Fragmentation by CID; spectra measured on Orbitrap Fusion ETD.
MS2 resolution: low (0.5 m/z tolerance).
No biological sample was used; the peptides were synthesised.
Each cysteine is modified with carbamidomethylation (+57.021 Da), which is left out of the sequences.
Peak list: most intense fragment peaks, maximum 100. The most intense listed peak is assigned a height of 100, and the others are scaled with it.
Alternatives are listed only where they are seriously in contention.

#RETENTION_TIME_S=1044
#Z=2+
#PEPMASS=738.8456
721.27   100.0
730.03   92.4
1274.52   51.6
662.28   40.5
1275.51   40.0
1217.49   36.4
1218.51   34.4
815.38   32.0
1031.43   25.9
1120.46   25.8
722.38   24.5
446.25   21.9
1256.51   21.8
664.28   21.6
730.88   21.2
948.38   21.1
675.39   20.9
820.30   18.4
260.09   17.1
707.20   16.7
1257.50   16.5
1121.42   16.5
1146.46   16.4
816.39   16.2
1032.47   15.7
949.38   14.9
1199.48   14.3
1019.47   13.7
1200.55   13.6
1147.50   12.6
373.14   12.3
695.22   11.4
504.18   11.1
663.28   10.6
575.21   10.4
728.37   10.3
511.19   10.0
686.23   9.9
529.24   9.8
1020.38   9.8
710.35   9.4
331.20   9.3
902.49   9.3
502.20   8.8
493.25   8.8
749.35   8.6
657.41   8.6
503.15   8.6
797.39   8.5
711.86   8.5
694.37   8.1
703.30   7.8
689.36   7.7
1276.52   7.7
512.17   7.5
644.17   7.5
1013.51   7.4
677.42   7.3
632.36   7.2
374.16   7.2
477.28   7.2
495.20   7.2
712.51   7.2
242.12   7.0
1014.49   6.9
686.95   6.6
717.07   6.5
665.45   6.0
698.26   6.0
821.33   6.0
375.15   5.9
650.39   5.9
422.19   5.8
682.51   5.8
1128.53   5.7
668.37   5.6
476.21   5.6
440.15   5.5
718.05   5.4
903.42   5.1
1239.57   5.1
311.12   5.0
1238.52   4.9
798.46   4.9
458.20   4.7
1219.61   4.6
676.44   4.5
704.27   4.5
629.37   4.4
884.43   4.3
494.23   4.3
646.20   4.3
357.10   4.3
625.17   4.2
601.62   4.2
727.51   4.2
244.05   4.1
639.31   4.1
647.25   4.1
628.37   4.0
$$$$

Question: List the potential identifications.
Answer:
#1 ENITAKASSEDAGPS - 0.99

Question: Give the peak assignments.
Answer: 242.12 -> y_3-H2O+, 244.05 -> b_2+, 260.09 -> y_3+, 331.20 -> y_4+, 357.10 -> b_3+, 440.15 -> b_4-H2O+, 446.25 -> y_5+, 458.20 -> b_4+, 511.19 -> b_5-H2O+, 529.24 -> b_5+, 575.21 -> y_6+, 629.37 -> a_6+, 639.31 -> b_6-H2O+, 644.17 -> y_7-H2O+, 657.41 -> b_6+, 662.28 -> y_7+, 663.28 -> y_7+ isotope, 686.23 -> b_14++, 710.35 -> b_7-H2O+, 728.37 -> b_7+, 730.03 -> precursor-H2O++, 749.35 -> y_8+, 797.39 -> b_8-H2O+, 815.38 -> b_8+, 816.39 -> b_8+ isotope, 820.30 -> y_9+, 821.33 -> y_9+ isotope, 884.43 -> b_9-H2O+, 902.49 -> b_9+, 903.42 -> b_9+ isotope, 948.38 -> y_10+, 949.38 -> y_10+ isotope, 1013.51 -> b_10-H2O+, 1019.47 -> y_11+, 1020.38 -> y_11+ isotope, 1031.43 -> b_10+, 1032.47 -> b_10+ isotope, 1120.46 -> y_12+, 1121.42 -> y_12+ isotope, 1128.53 -> b_11-H2O+, 1146.46 -> b_11+, 1147.50 -> b_11+ isotope, 1199.48 -> b_12-H2O+, 1200.55 -> b_12-H2O+ isotope, 1217.49 -> b_12+, 1218.51 -> b_12+ isotope, 1256.51 -> b_13-H2O+, 1274.52 -> b_13+, 1275.51 -> b_13+ isotope